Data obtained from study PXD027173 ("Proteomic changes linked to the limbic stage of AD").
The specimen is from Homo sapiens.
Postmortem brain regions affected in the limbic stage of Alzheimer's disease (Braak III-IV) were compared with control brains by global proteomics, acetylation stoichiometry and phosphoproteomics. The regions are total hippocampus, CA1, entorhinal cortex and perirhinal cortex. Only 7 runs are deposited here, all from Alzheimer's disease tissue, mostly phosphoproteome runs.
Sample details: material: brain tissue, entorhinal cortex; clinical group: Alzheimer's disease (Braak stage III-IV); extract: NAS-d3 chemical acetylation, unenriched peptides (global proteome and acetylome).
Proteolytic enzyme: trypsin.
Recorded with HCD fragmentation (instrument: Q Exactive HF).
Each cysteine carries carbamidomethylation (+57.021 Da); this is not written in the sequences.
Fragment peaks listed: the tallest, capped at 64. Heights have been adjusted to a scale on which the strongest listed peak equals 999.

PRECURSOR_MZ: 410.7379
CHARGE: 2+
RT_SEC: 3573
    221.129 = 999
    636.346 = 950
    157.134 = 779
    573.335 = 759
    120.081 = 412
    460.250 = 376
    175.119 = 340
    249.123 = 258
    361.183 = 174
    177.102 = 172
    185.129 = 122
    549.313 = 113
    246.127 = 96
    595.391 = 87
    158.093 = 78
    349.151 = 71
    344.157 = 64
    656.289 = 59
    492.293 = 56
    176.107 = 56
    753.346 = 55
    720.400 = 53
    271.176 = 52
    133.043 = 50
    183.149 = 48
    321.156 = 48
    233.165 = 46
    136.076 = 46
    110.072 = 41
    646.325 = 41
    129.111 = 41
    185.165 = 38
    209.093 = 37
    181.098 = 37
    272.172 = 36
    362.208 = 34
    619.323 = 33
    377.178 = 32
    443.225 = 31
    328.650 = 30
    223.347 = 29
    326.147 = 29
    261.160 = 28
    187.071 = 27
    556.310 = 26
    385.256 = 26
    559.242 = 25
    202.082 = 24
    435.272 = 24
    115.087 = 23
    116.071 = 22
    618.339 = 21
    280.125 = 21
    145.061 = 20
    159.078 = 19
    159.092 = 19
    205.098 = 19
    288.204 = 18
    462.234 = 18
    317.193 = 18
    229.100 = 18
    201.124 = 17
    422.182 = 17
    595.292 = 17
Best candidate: AISGGFIR
Match confidence: 99%
Elemental formula: C37H61N11O10 | Theoretical neutral mass: 819.4603 Da | Backbone bonds with an ion: 6 of 7 | Protein's organism: Homo sapiens | Observed mass: 819.461 Da | Specificity: one end was not made by the enzyme
Peak identities:
imm. F: 120.081
int SG: 145.061
a(2): 157.134
y(1)-NH3: 158.093
y(1): 175.119
int GF-CO: 177.102
b(2): 185.129
int IS: 201.124
int SGG: 202.082
int GF: 205.098
int FI-CO: 233.165
int FI: 261.160
y(2)-NH3: 271.176
y(2): 288.204
int SGGF: 349.151
y(3): 435.272
y(4): 492.293
y(5): 549.313
y(6)-H2O: 618.339
y(6)-NH3: 619.323
y(6): 636.346